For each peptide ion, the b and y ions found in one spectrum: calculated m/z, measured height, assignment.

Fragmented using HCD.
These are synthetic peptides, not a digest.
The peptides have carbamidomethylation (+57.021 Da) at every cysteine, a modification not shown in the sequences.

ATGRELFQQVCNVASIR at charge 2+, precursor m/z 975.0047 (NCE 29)
175.119 100 y1
819.414 33 y7
1174.600 33 y10
1774.891 33 b16

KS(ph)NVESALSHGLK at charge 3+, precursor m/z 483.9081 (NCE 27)
147.113 14 y1
227.642 7 y4²⁺
260.197 4 y2
271.158 11 y5²⁺
317.218 16 y3
319.631 7 b5²⁺
327.700 27 y6²⁺
363.147 7 b6²⁺
363.219 12 y7²⁺
406.735 18 y8²⁺
454.277 20 y4
471.256 6 y9²⁺
509.212 25 b4
541.309 100 y5
595.764 10 b11²⁺
638.255 10 b5
652.306 8 b12²⁺
654.393 67 y6
661.311 7 y12²⁺
725.287 13 b6
725.430 30 y7
796.324 25 b7
812.462 68 y8
941.505 12 y9

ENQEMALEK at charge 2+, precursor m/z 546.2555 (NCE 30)
147.113 39 y1
244.093 13 b2
276.155 51 y2
372.151 3 b3
389.239 48 y3
424.713 6 y7²⁺
460.277 100 y4
481.734 5 y8²⁺
501.194 3 b4
591.317 100 y5
720.360 89 y6
848.418 48 y7
962.461 6 y8

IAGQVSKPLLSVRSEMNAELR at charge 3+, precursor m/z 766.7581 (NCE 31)
175.119 10 y1
185.128 23 b2
242.150 6 b3
288.203 27 y2
370.208 18 b4
469.277 5 b5
553.275 1 y9²⁺
602.809 1 y10²⁺
646.325 5 y11²⁺
684.404 1 b7
702.867 3 y12²⁺
733.366 4 y6
759.409 3 y13²⁺
807.935 100 y14²⁺
871.983 20 y15²⁺
915.499 100 y16²⁺
941.514 1 b18²⁺
949.441 4 y8
965.033 51 y17²⁺
1006.036 4 b19²⁺
1029.062 4 y18²⁺
1057.573 27 y19²⁺
1093.092 8 y20²⁺

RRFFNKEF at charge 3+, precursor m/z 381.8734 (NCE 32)
157.108 9 b2²⁺
166.086 60 y1
230.643 5 b3²⁺
304.177 9 b4²⁺
313.210 2 b2
361.198 50 b5²⁺
425.246 100 b6²⁺
489.767 14 b7²⁺
607.346 7 b4
721.389 13 b5

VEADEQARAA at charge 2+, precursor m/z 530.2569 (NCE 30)
161.092 5 y2
229.118 56 b2
300.155 7 b3
317.193 6 y3
388.230 14 y4
415.182 3 b4
516.289 15 y5
645.331 15 y6
760.358 26 y7
831.396 100 y8
960.438 20 y9

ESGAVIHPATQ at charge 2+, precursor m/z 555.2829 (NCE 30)
147.076 100 y1
217.082 11 b2
248.124 24 y2
274.103 7 b3
345.140 9 b4
383.216 2 y7²⁺
416.214 71 y4
444.209 3 b5
553.273 24 y5
557.293 4 b6
666.357 48 y6
694.352 5 b7
765.425 42 y7
836.462 8 y8
893.484 32 y9
980.516 6 y10

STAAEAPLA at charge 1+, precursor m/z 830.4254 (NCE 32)
203.139 13 y2
260.124 14 b3
300.192 100 y3
331.161 14 b4
371.229 21 y4
460.204 14 b5
531.241 8 b6
628.294 4 b7

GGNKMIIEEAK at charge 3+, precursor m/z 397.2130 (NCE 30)
115.050 19 b2
147.113 27 y1
179.098 3 b4²⁺
218.150 55 y2
295.163 4 y5²⁺
301.160 1 b6²⁺
347.193 25 y3
357.188 69 b4
476.235 73 y4
488.229 58 b5
538.294 2 y9²⁺
589.319 100 y5
601.313 31 b6
702.403 20 y6
714.397 2 b7
833.444 6 y7

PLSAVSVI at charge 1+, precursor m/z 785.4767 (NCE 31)
211.144 35 b2
298.176 47 b3
369.213 100 b4
468.282 51 b5
555.314 24 b6
654.382 7 b7

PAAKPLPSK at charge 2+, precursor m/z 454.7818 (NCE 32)
147.113 71 y1
169.097 69 b2
234.145 19 y2
240.134 100 b3
331.198 93 y3
338.213 6 b7²⁺
368.229 22 b4
381.729 5 b8²⁺
406.255 14 y8²⁺
444.282 6 y4
465.282 9 b5
541.334 74 y5
578.366 25 b6
669.429 20 y6
675.419 6 b7
740.466 60 y7
762.451 5 b8
811.504 62 y8